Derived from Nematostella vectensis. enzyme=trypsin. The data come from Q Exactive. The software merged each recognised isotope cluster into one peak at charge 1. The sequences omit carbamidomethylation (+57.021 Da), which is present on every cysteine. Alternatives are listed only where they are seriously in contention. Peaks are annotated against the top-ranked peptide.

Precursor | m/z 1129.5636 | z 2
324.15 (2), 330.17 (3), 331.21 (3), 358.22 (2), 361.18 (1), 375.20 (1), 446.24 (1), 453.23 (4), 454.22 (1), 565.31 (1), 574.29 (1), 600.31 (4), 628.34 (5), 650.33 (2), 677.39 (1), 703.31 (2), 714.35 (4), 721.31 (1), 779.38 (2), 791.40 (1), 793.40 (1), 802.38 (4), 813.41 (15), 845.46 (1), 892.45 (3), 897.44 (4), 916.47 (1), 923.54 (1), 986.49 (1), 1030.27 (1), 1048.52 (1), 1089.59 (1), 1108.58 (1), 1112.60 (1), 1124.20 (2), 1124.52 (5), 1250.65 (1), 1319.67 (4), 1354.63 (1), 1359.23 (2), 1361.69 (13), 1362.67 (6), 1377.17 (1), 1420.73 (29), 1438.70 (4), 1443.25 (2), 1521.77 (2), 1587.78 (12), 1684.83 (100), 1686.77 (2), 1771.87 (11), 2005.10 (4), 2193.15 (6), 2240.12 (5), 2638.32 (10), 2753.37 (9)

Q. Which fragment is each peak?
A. 331.21 (y3 +VGR), 446.24 (y4 +D), 650.33 (y6 +GF), 779.38 (y7 +E), 892.45 (y8 +L), 1361.69 (y12), 1587.78 (y14 +PE), 1684.83 (y15 +P), 1771.87 (y16 +S), 358.22 (b3 +LML), 574.29 (b5 +ES), 897.44 (b8 +PPE), 324.15 (int(PPE)), 330.17 (int(LES))

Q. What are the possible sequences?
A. LMLESPPEPCLVLEGFDVGR [99%]

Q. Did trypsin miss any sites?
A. Missed cleavages: none.

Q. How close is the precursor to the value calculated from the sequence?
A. Computed m/z 1129.5634, giving +0.2 ppm error.

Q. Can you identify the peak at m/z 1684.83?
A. At m/z 1684.83: y15, corresponding to the last 15 residues (PPEPCLVLEGFDVGR), charge 1+.